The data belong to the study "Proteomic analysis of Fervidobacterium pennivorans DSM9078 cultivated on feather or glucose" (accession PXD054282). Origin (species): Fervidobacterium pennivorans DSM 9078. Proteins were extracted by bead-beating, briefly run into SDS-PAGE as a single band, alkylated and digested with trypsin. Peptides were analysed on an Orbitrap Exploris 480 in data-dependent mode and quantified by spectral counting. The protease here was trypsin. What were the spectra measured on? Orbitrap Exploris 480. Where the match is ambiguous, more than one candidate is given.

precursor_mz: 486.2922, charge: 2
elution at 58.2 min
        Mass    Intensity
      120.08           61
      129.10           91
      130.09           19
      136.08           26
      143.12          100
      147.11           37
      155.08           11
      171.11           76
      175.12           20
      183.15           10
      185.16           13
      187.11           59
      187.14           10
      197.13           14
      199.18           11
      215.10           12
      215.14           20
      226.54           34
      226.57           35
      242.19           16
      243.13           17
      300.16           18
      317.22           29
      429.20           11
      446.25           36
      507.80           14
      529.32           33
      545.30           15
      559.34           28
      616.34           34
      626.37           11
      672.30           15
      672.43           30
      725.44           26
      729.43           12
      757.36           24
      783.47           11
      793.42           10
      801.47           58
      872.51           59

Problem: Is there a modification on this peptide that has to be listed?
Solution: Modifications to report: none.

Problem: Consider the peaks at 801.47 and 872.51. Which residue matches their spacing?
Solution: The observed gap, 71.04, agrees with the residue mass of alanine (A), 71.04.

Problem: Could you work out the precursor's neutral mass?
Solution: Mass (neutral) 970.570 Da, computed as (m/z − 1.00728) × 2.

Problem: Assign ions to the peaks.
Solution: 143.12 -> a2 | 129.10 -> y1-H2O | 171.11 -> b2 | 872.51 -> y8 | 801.47 -> y7 | 147.11 -> y1 | 672.43 -> y6 | 317.22 -> y3 | 559.34 -> y5 | 215.14 -> int EL-CO | 130.09 -> y1-NH3 | 243.13 -> int EL | 242.19 -> y2-H2O | 783.47 -> y7-H2O

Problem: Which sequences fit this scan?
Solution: VAELIEGLK, 0.99